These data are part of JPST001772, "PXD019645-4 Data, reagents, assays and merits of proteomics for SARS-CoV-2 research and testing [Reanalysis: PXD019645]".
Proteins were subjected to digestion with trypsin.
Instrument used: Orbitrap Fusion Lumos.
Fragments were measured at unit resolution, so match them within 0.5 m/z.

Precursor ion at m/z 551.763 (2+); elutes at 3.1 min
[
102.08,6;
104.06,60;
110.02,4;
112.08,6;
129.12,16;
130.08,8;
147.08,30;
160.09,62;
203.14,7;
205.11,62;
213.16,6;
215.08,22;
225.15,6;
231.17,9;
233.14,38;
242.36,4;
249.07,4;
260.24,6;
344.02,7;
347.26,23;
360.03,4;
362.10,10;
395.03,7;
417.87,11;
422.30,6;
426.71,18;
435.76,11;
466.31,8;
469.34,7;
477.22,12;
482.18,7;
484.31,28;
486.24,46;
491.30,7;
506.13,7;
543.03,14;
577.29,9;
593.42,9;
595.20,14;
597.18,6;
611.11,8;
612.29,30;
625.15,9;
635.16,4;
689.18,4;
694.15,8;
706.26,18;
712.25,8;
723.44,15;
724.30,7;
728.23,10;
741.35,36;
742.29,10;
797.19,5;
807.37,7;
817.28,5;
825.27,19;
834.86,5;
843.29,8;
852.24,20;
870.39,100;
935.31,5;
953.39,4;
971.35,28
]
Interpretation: MTEEQHSLK (99%)
Modified residues: none
Calculated monoisotopic mass: 1101.5125 Da
Bond coverage: 8 of 8
Order not fixed by the main ion series: none
Peak identities:
y1 147.08
y2 260.24
y3 347.26
y4 484.31
y5 612.29
y6 741.35
y7 870.39
y7^2+ 435.76
y8 971.35
y8^2+ 486.24
b2 233.14
b3 362.10
b7 843.29
y1-18 129.12
y4-18 466.31
y5-17 595.20
y6-18 723.44
y7-18^2+ 426.71
y8-18 953.39
y8-18^2+ 477.22
b2-18 215.08
b3-18 344.02
b7-18 825.27
a2 205.11
a6 728.23
prec-18^2+ 543.03
H immonium 110.02
y6 M+1 742.29